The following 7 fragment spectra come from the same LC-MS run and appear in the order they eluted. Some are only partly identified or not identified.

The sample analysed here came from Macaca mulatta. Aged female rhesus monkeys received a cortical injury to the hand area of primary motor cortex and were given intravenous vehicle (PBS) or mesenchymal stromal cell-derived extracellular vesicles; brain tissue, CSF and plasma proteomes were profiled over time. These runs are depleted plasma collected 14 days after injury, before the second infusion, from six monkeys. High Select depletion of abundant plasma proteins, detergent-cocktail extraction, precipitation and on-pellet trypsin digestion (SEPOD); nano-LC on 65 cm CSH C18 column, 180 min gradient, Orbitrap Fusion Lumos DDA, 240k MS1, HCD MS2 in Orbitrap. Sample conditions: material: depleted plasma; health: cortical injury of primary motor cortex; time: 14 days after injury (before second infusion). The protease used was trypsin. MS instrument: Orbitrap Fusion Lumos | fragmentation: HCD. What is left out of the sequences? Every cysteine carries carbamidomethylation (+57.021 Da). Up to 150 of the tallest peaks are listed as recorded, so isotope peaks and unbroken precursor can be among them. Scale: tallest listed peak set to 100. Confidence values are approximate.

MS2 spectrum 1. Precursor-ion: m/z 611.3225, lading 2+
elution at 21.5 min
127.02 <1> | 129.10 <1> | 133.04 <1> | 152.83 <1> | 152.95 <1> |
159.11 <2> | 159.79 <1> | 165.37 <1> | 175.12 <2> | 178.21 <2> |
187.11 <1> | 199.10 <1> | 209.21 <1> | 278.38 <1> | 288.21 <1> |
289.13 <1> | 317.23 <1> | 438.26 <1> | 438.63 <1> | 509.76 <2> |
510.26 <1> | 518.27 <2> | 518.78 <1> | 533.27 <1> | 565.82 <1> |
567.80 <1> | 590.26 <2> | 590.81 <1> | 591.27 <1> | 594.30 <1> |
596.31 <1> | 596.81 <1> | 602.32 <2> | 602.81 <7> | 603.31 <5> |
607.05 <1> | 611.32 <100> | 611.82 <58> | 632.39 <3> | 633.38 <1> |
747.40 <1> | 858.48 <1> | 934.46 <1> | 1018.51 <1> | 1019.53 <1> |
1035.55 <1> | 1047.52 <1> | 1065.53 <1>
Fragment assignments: 175.12 -> y1 +R | 288.21 -> y2 +I | 632.39 -> y5 +STR | 747.40 -> y6 +D | 438.26 -> y7^2 +K | 1035.55 -> y8 +C | 518.27 -> y8^2 | 567.80 -> y9^2 +V | 187.11 -> b2 +SV | 590.26 -> b5 +CKD | 1047.52 -> b9 | 858.48 -> y7-NH3 | 1018.51 -> y8-NH3 | 509.76 -> y8-NH3^2 | 159.11 -> a2 | 602.32 -> parent-H2O^2 | 602.81 -> parent-NH3^2 | 611.32 -> parent^2 | 289.13 -> int CK | 133.04 -> imm. C(cam) | 510.26 -> y8-NH3^2 iso1 | 518.78 -> y8^2 iso1 | 603.31 -> parent-NH3^2 iso1 | 611.82 -> parent^2 iso1 | 633.38 -> y5 iso1
Best match: SVCKDSTRIR (0.99)

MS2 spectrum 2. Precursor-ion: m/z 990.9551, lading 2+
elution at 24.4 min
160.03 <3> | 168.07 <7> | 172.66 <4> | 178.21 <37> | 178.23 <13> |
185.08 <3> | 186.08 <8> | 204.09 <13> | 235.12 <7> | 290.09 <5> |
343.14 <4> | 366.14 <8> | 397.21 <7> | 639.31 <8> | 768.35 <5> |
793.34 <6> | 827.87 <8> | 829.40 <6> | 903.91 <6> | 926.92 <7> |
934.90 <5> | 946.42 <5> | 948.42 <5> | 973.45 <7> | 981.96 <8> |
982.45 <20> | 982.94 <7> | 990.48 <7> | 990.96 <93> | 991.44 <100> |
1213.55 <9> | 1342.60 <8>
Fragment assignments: 397.21 -> y3 +SYK | 639.31 -> y6 +GGQ | 768.35 -> y7 +E | 1213.55 -> b10 | 1342.60 -> b11 +E | 343.14 -> b3-H2O | 981.96 -> parent-H2O^2 | 982.45 -> parent-NH3^2 | 990.96 -> parent^2 | 982.94 -> parent-NH3^2 iso1
Best match: ISCTIANRCHEGGQSYK (0.60)

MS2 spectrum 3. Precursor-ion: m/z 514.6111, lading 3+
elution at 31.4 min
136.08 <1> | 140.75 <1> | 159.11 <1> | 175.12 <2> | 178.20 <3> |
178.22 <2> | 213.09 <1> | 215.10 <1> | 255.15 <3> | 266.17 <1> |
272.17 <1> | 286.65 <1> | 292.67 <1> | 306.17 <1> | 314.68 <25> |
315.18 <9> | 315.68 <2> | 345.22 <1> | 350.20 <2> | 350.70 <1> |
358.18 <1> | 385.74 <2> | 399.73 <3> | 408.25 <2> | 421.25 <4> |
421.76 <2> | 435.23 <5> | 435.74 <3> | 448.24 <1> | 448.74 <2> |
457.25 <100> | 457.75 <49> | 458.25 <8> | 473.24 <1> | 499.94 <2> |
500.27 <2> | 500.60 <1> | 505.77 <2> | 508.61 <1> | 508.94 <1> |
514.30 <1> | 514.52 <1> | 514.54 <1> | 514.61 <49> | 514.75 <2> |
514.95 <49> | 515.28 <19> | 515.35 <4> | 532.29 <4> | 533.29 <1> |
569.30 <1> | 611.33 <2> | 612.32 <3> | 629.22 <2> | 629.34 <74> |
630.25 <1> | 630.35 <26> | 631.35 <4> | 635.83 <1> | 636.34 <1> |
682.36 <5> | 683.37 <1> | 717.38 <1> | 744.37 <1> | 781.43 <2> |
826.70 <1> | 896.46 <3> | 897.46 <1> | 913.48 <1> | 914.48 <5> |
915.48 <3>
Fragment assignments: 175.12 -> y1 +R | 272.17 -> y2 +P | 435.23 -> y3 +Y | 532.29 -> y4 +P | 629.34 -> y5 +P | 744.37 -> y6 +D | 914.48 -> y8 +AV | 314.68 -> b5^2 | 350.20 -> b6^2 +A | 399.73 -> b7^2 +V | 913.48 -> b8 +D | 457.25 -> b8^2 | 505.77 -> b9^2 +P | 635.83 -> b11^2 +PY | 255.15 -> y2-NH3 | 612.32 -> y5-NH3 | 611.33 -> b5-NH3 | 306.17 -> b5-NH3^2 | 682.36 -> b6-NH3 | 781.43 -> b7-NH3 | 896.46 -> b8-NH3 | 448.24 -> b8-H2O^2 | 448.74 -> b8-NH3^2 | 508.61 -> parent-H2O^3 | 514.61 -> parent^3 | 213.09 -> int DP | 215.10 -> int VD | 358.18 -> int PPY | 136.08 -> imm. Y | 315.18 -> b5^2 iso1 | 315.68 -> b5^2 iso2 | 350.70 -> b6^2 iso1 | 457.75 -> b8^2 iso1 | 458.25 -> b8^2 iso2 | 508.94 -> parent-H2O^3 iso1 | 514.95 -> parent^3 iso1 | 515.28 -> parent^3 iso2 | 630.35 -> y5 iso1 | 631.35 -> y5 iso2 | 915.48 -> y8 iso1
Best match: TRRVDAVDPPYPR (0.99)

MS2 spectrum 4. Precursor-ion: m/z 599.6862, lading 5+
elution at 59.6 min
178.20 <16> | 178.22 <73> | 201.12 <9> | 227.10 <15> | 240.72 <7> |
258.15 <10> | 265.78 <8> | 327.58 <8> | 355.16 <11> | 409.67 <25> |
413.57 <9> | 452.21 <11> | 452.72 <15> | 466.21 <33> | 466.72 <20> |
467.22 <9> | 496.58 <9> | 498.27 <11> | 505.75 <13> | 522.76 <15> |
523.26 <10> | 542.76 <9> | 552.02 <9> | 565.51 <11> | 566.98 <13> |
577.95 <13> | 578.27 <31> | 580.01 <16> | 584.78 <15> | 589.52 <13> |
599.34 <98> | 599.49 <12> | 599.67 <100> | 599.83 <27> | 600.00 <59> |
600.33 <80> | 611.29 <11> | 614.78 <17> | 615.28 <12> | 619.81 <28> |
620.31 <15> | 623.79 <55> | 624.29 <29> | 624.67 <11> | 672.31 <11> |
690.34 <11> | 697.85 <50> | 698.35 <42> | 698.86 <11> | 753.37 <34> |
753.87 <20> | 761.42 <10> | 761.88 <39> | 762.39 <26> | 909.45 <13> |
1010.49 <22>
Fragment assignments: 909.45 -> y7 | 1010.49 -> y8 +T | 505.75 -> y8^2 | 619.81 -> y10^2 +EV | 697.85 -> y12^2 +GV | 761.88 -> y13^2 +Q | 409.67 -> b7^2 | 466.21 -> b8^2 +L | 522.76 -> b9^2 +L | 623.79 -> b11^2 +SD | 672.31 -> b12^2 +P | 258.15 -> y2-H2O | 611.29 -> y10-NH3^2 | 753.37 -> y13-NH3^2 | 614.78 -> b11-H2O^2 | 201.12 -> int LS | 227.10 -> int PE | 355.16 -> int PEQ | 466.72 -> b8^2 iso1 | 467.22 -> b8^2 iso2 | 523.26 -> b9^2 iso1 | 615.28 -> b11-H2O^2 iso1 | 620.31 -> y10^2 iso1 | 624.29 -> b11^2 iso1 | 698.35 -> y12^2 iso1 | 698.86 -> y12^2 iso2 | 753.87 -> y13-NH3^2 iso1 | 762.39 -> y13^2 iso1
Best match: HHQGPM(+15.99)NLLSDPEQGVEVTGQYEREK (0.90)

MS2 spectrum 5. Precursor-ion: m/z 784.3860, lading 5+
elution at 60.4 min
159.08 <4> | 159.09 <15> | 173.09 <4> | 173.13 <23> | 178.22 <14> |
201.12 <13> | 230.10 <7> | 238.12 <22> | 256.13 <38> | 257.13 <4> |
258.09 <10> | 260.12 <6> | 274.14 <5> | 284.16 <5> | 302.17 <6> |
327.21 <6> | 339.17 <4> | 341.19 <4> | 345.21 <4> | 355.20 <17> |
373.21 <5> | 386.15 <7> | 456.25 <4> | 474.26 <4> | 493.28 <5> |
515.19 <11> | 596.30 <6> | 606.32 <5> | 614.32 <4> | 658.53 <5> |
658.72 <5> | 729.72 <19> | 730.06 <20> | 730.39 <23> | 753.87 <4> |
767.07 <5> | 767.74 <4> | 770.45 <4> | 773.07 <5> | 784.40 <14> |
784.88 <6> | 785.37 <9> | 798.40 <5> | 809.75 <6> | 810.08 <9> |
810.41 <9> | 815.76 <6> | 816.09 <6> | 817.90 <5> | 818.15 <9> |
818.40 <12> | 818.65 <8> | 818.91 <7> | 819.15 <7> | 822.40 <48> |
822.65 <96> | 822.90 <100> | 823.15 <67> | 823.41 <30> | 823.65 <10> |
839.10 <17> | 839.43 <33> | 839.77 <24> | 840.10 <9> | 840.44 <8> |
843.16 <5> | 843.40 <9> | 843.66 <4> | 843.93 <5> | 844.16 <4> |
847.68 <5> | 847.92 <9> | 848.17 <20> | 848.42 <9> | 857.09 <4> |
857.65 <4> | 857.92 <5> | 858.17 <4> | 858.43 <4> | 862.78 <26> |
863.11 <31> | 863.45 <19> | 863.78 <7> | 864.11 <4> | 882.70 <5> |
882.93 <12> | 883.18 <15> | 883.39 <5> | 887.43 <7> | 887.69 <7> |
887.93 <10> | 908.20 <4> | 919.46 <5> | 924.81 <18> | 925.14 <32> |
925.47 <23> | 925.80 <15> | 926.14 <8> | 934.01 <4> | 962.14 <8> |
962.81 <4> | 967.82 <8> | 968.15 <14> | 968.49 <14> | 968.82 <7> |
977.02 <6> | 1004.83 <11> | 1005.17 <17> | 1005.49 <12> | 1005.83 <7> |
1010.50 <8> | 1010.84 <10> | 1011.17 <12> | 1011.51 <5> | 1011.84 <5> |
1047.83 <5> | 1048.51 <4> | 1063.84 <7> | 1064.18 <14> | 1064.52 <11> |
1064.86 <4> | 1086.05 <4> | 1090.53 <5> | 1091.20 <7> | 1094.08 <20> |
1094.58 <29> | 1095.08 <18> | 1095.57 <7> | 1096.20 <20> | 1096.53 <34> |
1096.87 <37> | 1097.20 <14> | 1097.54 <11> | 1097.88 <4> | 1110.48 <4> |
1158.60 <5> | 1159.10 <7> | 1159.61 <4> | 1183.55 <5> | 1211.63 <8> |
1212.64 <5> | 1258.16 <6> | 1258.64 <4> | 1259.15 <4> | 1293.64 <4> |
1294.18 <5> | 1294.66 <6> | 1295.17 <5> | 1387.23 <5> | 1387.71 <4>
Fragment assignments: 770.45 -> y7 | 493.28 -> y9^2 +TN | 1211.63 -> y11 +PE | 606.32 -> y11^2 | 977.02 -> y17^2 | 1094.08 -> y19^2 +PH | 729.72 -> y19^3 | 1158.60 -> y20^2 +E | 839.10 -> y22^3 +AQ | 862.78 -> y23^3 +A | 924.81 -> y24^3 +W | 967.82 -> y25^3 +E | 1010.50 -> y26^3 +Q | 1063.84 -> y27^3 +C | 1096.20 -> y28^3 +P | 173.09 -> b2 +AT | 274.14 -> b3 +T | 373.21 -> b4 +V | 474.26 -> b5 +T | 256.13 -> b3-H2O | 355.20 -> b4-H2O | 456.25 -> b5-H2O | 614.32 -> b7-H2O | 345.21 -> a4 | 260.12 -> int TGT | 284.16 -> int TTV-H2O | 302.17 -> int TTV | 386.15 -> int PCQ | 515.19 -> int PCQE | 159.09 -> imm. W | 257.13 -> b3-H2O iso1 | 730.06 -> y19^3 iso1 | 730.39 -> y19^3 iso2 | 839.43 -> y22^3 iso1 | 839.77 -> y22^3 iso2 | 840.10 -> y22^3 iso3 | 863.11 -> y23^3 iso1 | 863.45 -> y23^3 iso2 | 863.78 -> y23^3 iso3 | 925.14 -> y24^3 iso1 | 925.47 -> y24^3 iso2 | 925.80 -> y24^3 iso3 | 968.15 -> y25^3 iso1 | 968.49 -> y25^3 iso2 | 968.82 -> y25^3 iso3 | 1010.84 -> y26^3 iso1 | 1011.17 -> y26^3 iso2 | 1011.51 -> y26^3 iso3 | 1064.18 -> y27^3 iso1 | 1064.52 -> y27^3 iso2 | 1064.86 -> y27^3 iso3 | 1094.58 -> y19^2 iso1 | 1095.08 -> y19^2 iso2 | 1095.57 -> y19^2 iso3 | 1096.53 -> y28^3 iso1 | 1096.87 -> y28^3 iso2 | 1097.20 -> y28^3 iso3 | 1159.10 -> y20^2 iso1 | 1159.61 -> y20^2 iso2 | 1212.64 -> y11 iso1
Best match: ATTVTGTPCQEWAAQEPHSHRIFTPETNPRAGLEK (0.99)

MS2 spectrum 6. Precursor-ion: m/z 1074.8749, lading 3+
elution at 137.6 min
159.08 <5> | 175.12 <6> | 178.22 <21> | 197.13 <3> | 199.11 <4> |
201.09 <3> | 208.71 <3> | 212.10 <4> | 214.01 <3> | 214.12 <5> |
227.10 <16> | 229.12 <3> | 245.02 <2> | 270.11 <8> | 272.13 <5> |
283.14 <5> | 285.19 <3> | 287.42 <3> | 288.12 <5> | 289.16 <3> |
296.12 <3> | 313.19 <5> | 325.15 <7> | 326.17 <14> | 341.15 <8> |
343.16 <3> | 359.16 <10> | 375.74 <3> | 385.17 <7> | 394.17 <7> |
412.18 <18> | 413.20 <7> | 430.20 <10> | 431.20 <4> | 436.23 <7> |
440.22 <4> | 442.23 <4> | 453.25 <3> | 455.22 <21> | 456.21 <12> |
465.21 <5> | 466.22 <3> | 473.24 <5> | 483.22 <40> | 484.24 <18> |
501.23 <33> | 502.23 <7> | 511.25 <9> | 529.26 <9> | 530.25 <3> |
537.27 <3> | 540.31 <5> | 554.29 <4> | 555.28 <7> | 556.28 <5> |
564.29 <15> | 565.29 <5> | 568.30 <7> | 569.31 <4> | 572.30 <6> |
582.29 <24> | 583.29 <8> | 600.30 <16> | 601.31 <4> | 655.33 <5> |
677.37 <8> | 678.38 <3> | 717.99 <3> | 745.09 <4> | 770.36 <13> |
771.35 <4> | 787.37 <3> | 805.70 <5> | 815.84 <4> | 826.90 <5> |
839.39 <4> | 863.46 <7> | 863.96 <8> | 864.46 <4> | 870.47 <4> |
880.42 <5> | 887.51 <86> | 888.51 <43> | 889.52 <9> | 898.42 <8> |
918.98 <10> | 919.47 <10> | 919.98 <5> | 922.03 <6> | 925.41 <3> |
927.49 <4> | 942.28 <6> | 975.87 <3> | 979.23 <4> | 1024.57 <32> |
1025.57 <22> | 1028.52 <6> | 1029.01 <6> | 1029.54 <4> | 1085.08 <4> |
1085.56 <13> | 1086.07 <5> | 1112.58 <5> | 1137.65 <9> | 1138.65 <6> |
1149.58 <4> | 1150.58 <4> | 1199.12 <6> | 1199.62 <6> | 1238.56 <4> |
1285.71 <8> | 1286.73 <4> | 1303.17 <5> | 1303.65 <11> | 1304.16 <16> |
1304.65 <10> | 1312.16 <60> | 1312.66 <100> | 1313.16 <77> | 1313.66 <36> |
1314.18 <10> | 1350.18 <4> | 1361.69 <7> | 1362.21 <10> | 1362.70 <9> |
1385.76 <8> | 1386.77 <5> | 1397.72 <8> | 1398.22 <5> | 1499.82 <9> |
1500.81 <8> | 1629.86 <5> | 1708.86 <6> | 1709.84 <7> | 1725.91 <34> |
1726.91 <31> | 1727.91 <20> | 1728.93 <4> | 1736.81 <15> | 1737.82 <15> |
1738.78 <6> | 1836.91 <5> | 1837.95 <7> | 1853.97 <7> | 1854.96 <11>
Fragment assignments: 175.12 -> y1 +R | 289.16 -> y2 +N | 436.23 -> y3 +F | 564.29 -> y4 +Q | 677.37 -> y5 +I | 887.51 -> y7 +PI | 1024.57 -> y8 +H | 1137.65 -> y9 +L | 1385.76 -> y11 +TF | 1499.82 -> y12 +N | 1725.91 -> y14 +PE | 863.46 -> y14^2 | 1853.97 -> y15 +Q | 927.49 -> y15^2 | 1028.52 -> y17^2 +SD | 1085.08 -> y18^2 +L | 1149.58 -> y19^2 +E | 1199.12 -> y20^2 +V | 1312.16 -> y22^2 +PE | 1361.69 -> y23^2 +V | 159.08 -> b2 +GT | 288.12 -> b3 +E | 359.16 -> b4 +A | 430.20 -> b5 +A | 501.23 -> b6 +A | 600.30 -> b7 +V | 870.47 -> y7-NH3 | 1708.86 -> y14-NH3 | 918.98 -> y15-NH3^2 | 1303.17 -> y22-H2O^2 | 1303.65 -> y22-NH3^2 | 270.11 -> b3-H2O | 341.15 -> b4-H2O | 412.18 -> b5-H2O | 483.22 -> b6-H2O | 582.29 -> b7-H2O | 572.30 -> a7 | 197.13 -> int VP | 199.11 -> int PE-CO | 201.09 -> int EA | 214.12 -> int AAA | 227.10 -> int PE | 229.12 -> int EV | 272.13 -> int EAA | 313.19 -> int AAAV | 326.17 -> int VPE | 343.16 -> int EAAA | 455.22 -> int PEVE | 568.30 -> int PEVEL | 655.33 -> int PEVELS | 431.20 -> b5 iso1 | 502.23 -> b6 iso1 | 565.29 -> y4 iso1 | 583.29 -> b7-H2O iso1 | 601.31 -> b7 iso1 | 678.38 -> y5 iso1 | 863.96 -> y14^2 iso1 | 864.46 -> y14^2 iso2 | 888.51 -> y7 iso1 | 889.52 -> y7 iso2 | 919.47 -> y15-NH3^2 iso1 | 919.98 -> y15-NH3^2 iso2 | 1025.57 -> y8 iso1 | 1138.65 -> y9 iso1 | 1199.62 -> y20^2 iso1 | 1304.16 -> y22-NH3^2 iso1 | 1304.65 -> y22-NH3^2 iso2 | 1312.66 -> y22^2 iso1 | 1313.16 -> y22^2 iso2 | 1313.66 -> y22^2 iso3 | 1386.77 -> y11 iso1 | 1500.81 -> y12 iso1 | 1726.91 -> y14 iso1 | 1727.91 -> y14 iso2
Best match: GTEAAAVPEVELSDQPENTFLHPIIQFNR (0.99)

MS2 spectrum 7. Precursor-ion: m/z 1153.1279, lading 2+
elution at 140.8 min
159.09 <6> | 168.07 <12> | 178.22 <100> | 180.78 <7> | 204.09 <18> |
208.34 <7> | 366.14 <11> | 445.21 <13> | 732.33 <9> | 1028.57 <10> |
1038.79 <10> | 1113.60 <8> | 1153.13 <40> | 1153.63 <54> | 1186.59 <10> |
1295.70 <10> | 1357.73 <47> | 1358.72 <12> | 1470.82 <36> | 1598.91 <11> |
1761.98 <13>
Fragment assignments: 1028.57 -> y8 | 1357.73 -> y11 +SLE | 1470.82 -> y12 +L | 1598.91 -> y13 +K | 1761.98 -> y14 +Y | 445.21 -> b4 | 1153.13 -> parent^2 | 1153.63 -> parent^2 iso1
Best match: MALEVYKLSLEIEQLELQR (0.90)